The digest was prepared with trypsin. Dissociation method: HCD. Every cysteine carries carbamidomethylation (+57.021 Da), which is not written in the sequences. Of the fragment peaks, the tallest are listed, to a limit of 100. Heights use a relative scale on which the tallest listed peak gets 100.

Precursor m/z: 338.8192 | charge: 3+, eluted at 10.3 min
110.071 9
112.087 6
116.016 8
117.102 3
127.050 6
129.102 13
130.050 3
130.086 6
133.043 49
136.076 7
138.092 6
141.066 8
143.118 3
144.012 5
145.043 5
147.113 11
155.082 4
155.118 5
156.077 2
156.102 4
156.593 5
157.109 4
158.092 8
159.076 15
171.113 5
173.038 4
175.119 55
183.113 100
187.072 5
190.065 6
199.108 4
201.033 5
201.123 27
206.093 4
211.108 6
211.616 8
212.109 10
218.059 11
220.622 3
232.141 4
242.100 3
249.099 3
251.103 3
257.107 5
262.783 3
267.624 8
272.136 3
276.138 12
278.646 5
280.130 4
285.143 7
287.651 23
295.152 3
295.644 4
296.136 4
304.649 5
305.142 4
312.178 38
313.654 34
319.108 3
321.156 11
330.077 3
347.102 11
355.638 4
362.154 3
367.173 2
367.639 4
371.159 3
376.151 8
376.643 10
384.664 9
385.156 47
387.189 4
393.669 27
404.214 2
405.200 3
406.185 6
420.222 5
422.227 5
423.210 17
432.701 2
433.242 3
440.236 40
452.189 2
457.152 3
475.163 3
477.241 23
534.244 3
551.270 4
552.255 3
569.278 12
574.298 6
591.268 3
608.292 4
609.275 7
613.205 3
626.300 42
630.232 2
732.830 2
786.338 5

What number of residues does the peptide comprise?
It has 8 residues.

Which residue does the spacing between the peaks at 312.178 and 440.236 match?
Subtraction gives 128.058, which matches the residue mass of glutamine (Q) (128.059).

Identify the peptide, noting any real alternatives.
EVCGEQHR (firm)

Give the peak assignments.
- 110.071: H immonium
- 112.087: R-NH3 immonium
- 133.043: C(cam) immonium
- 156.593: y2++
- 157.109: y1-H2O
- 158.092: y1-NH3
- 159.076: GE-CO internal
- 175.119: y1
- 187.072: GE internal
- 190.065: CG-CO internal
- 201.123: a2
- 211.108: b2-H2O
- 212.109: y3-NH3++
- 218.059: CG internal
- 220.622: y3++
- 262.783: y6+++
- 276.138: y4-H2O++
- 285.143: y4++
- 295.152: y2-NH3
- 304.649: y5-H2O++
- 305.142: y5-NH3++
- 312.178: y2
- 313.654: y5++
- 347.102: CGE internal
- 384.664: y6-H2O++
- 385.156: y6-NH3++
- 393.669: y6++
- 422.227: y3-H2O
- 423.210: y3-NH3
- 440.236: y3
- 452.189: GEQH internal
- 475.163: CGEQ internal
- 551.270: y4-H2O
- 552.255: y4-NH3
- 569.278: y4
- 608.292: y5-H2O
- 609.275: y5-NH3
- 626.300: y5
- 786.338: y6